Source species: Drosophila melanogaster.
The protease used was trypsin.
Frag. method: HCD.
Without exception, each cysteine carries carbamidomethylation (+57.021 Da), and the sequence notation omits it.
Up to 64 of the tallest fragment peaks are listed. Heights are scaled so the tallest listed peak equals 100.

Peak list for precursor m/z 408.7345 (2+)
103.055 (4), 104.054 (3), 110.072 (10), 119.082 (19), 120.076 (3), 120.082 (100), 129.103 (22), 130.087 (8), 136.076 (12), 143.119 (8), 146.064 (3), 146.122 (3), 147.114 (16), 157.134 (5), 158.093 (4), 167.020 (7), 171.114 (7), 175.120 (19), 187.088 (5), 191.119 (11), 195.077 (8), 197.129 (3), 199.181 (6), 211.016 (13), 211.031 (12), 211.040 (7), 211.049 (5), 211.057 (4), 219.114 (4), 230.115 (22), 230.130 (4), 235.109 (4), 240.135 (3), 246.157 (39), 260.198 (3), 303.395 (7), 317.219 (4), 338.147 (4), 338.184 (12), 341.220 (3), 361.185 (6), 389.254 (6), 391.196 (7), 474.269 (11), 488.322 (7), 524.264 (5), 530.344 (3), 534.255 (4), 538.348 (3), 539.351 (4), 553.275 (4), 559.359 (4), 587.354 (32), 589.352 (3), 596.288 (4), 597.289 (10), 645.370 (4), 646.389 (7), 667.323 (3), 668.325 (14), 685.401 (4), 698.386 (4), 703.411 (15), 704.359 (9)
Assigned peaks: 158.093 = y1-NH3; 175.120 = y1; 230.115 = b2; 246.157 = y2; 361.185 = y3; 474.269 = y4; 587.354 = y5; 698.386 = y6-NH3
Candidates, best first:
* TQILDAR: 0.98
Theoretical neutral mass: 815.4501 Da; Error: +5.3 ppm; Cleavages seen: 5 of 6; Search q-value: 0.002; Measured neutral mass: 815.454 Da; Termini: one end was not made by the enzyme; Residues the ladder does not order: T1-Q2